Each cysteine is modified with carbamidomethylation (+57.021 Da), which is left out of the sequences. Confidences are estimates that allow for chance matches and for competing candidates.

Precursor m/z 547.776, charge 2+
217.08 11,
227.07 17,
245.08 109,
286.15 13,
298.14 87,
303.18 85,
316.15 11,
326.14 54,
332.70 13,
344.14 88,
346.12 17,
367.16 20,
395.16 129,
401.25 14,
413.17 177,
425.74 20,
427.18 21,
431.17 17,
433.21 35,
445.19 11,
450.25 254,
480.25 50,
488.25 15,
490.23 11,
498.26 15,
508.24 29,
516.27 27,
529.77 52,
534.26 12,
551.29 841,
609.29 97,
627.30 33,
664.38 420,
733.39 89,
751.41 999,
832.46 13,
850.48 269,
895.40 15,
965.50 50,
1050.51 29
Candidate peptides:
  EDVSLTFGAR (prob. 99%)
Mods: none | Chemical formula: C47H75N13O17 | Bonds covered: 7 of 9 | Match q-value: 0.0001 | Observed mass: 1093.537 Da | Order not fixed by the main ion series: G8-R10
Peaks accounted for: {"751.41": "y7+", "551.29": "y5+", "664.38": "y6+", "850.48": "y8+", "450.25": "y4+", "413.17": "b4-H2O+", "245.08": "b2+", "733.39": "y7-H2O+", "344.14": "b3+", "303.18": "y3+", "326.14": "b3-H2O+", "965.50": "y9+", "627.30": "b6-H2O+", "425.74": "y8++", "227.07": "b2-H2O+", "832.46": "y8-H2O+", "332.70": "y6++", "534.26": "y5-NH3+", "316.15": "a3+", "217.08": "a2+"}

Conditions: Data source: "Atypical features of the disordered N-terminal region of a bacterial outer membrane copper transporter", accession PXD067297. Taxon: Caulobacter vibrioides NA1000. Experimental condition: strain: NA1000; medium: PYE. The proteins were cleaved with trypsin. The measurements were made on timsTOF Pro.